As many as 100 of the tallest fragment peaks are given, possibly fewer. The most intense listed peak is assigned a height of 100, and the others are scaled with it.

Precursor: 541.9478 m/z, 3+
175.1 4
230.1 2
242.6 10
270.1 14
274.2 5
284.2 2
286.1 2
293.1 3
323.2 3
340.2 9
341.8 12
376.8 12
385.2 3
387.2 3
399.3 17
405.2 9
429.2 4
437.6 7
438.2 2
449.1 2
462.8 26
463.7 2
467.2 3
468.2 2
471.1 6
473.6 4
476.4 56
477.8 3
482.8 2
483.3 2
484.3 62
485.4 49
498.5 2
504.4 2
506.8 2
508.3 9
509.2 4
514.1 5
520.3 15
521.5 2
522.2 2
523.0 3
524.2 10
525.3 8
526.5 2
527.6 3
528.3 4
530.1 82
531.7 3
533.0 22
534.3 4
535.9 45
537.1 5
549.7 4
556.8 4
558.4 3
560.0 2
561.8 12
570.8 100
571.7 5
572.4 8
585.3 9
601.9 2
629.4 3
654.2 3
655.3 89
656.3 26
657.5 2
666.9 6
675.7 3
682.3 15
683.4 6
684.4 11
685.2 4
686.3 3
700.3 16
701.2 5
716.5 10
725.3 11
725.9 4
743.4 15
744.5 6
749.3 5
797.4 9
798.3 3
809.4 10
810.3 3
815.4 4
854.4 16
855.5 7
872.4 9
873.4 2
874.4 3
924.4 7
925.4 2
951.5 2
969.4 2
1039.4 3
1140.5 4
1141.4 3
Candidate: [TMT6plex]-YDFPGDDTPIVR, 0.99
Mass error: +4.5 ppm
Share of listed intensity explained: 62%
Protein match: Elongation factor Tu (tufA, P0A6N3)
Position in protein: 161-172
Ions assigned: 570.8 b_8^2+; 655.3 b_3; 484.3 y_4; 476.4 y_9-H2O^2+; 535.9 prec-H2O^3+; 656.3 b_3 M+1; 462.8 b_6^2+; 399.3 y_7-H2O^2+; 700.3 y_6; 682.3 y_6-H2O; 520.3 b_7^2+; 376.8 b_4^2+; 341.8 y_6-H2O^2+; 561.8 b_8-H2O^2+; 725.3 b_11^2+; 242.6 y_4^2+; 809.4 b_5; 716.5 b_11-H2O^2+; 508.3 b_2; 405.2 b_5^2+; 585.3 y_5; 797.4 y_7-H2O; 872.4 y_8; 924.4 b_6; 683.4 y_6-H2O M+1; 274.2 y_2; 701.2 y_6 M+1; 1140.5 b_8; 815.4 y_7; 509.2 b_2 M+1; 175.1 y_1; 387.2 y_3; 810.3 b_5 M+1; 798.3 y_7-H2O M+1; 1039.4 b_7; 1141.4 b_8 M+1; 925.4 b_6 M+1; 873.4 y_8 M+1; 969.4 y_9

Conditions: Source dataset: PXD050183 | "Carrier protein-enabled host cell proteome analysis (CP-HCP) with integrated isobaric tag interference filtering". The material is from Escherichia coli. Sample conditions: strain: DH5-alpha; material: cell lysate digest; medium: LB broth. Enzymatic digestion was performed using trypsin. MS/MS on Orbitrap Fusion, fragmentation by CID. The fragment scans are low resolution (about ±0.5 m/z).